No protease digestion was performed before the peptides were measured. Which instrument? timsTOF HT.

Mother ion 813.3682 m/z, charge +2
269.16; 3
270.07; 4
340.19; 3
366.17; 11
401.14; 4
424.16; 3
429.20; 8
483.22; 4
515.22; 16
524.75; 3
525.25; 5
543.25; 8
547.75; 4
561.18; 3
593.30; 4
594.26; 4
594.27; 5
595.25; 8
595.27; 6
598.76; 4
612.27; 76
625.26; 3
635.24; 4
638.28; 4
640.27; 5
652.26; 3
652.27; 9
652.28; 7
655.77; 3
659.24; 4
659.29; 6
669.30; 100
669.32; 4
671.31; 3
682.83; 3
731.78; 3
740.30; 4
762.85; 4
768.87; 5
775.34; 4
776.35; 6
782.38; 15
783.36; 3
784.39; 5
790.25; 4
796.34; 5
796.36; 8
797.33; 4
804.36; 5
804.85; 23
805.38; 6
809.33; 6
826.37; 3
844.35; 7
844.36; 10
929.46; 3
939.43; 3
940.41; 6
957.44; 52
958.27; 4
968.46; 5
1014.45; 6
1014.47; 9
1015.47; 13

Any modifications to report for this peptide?
The answer is no.

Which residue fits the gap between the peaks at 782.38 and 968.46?
gap=186.08; residue=tryptophan (W); residue mass=186.08

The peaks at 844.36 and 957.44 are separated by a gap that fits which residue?
The difference is 113.08, which corresponds to leucine or isoleucine (L/I), residue mass 113.08.

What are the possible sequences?
#1 GKDQNDWIGPPNNNG (99%)

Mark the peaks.
y5+ (515.22), y6+ (612.27), y7+ (669.30), y8+ (782.38), y9+ (968.46), b4+ (429.20), b5+ (543.25), b7+ (844.36), b8+ (957.44), b9+ (1014.47), y4-NH3+ (401.14), y6-NH3+ (595.25), y7-NH3+ (652.27), y14-NH3++ (776.35), b5-H2O+ (525.25), b6-H2O+ (640.27), b8-H2O+ (939.43), b8-NH3+ (940.41), b10-NH3++ (547.75), p-H2O++ (804.36), p-NH3++ (804.85)